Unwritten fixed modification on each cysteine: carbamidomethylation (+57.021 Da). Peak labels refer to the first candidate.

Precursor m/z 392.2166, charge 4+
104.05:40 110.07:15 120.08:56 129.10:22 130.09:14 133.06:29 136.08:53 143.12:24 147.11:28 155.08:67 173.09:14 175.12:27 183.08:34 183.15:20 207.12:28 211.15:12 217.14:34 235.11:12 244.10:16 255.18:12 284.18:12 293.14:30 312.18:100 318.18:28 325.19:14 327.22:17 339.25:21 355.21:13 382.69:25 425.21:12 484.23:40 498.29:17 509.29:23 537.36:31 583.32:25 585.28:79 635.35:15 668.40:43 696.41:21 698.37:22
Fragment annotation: {"y(1)": 175.12, "y(2)": 312.18, "y(4)": 484.23, "y(5)": 585.28, "y(5)++": 293.14, "y(6)": 698.37, "b(2)-H2O": 183.08, "b(5)-H2O": 509.29, "a(2)": 173.09, "GIR internal": 327.22, "RPIM internal": 498.29, "imm M": 104.05, "imm H": 110.07}
Ranked matches:
#1 EAGIRPIMITGDHR	0.90
Formula: C66H112N22O20S
Explained intensity: 40%
Protein: P-type Ca(2+) transporter (RAK27_10050, A0AAW9K9P9)
Precursor neutral mass: 1564.837 Da

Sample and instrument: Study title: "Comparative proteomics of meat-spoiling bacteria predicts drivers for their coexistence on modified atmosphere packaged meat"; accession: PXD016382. Recorded for this sample: material: bacterial cells; medium: meat simulation medium; time: exponential growth phase. The proteins had been digested by trypsin. The measurements used Q Exactive HF-X as the mass spectrometer and HCD for fragmentation.